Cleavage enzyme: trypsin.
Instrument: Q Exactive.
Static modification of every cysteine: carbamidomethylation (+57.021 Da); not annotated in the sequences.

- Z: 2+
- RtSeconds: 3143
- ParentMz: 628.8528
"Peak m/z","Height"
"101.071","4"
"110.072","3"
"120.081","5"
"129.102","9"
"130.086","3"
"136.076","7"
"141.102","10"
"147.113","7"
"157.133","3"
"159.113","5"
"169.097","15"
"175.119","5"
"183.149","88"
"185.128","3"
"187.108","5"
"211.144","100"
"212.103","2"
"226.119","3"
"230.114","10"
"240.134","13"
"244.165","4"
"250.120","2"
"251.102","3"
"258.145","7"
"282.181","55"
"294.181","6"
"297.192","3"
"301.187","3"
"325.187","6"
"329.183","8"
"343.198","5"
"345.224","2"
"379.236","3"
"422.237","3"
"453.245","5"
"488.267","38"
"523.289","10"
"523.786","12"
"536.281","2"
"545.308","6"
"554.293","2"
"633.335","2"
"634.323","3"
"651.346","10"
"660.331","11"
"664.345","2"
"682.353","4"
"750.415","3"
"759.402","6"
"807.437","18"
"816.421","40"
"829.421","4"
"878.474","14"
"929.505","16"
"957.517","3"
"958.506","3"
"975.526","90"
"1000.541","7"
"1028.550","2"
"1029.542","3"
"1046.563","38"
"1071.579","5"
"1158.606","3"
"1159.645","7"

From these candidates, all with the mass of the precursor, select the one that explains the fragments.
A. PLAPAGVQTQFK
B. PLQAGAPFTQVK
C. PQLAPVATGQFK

PLAPAGVQTQFK, listed as A. b and y ions matched to peaks: 16 for A, 5 for B and 7 for C.

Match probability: 99%
Assigned peaks:
101.071  Q immonium
120.081  F immonium
129.102  y1-H2O
130.086  y1-NH3
141.102  AP-CO internal
147.113  y1
157.133  LA-CO internal
169.097  AP internal
183.149  a2
185.128  LA internal
211.144  b2
212.103  QT-H2O internal
226.119  PAG internal
230.114  QT internal
240.134  APA internal
282.181  b3
294.181  y2
325.187  PAGV internal
329.183  VQT internal
379.236  b4
422.237  y3
453.245  PAGVQ internal
488.267  y9++
523.289  y4
523.786  y10++
554.293  PAGVQT internal
633.335  y5-H2O
634.323  y5-NH3
651.346  y5
750.415  y6
807.437  y7
878.474  y8
957.517  y9-H2O
958.506  y9-NH3
975.526  y9
1028.550  y10-H2O
1029.542  y10-NH3
1046.563  y10
1159.645  y11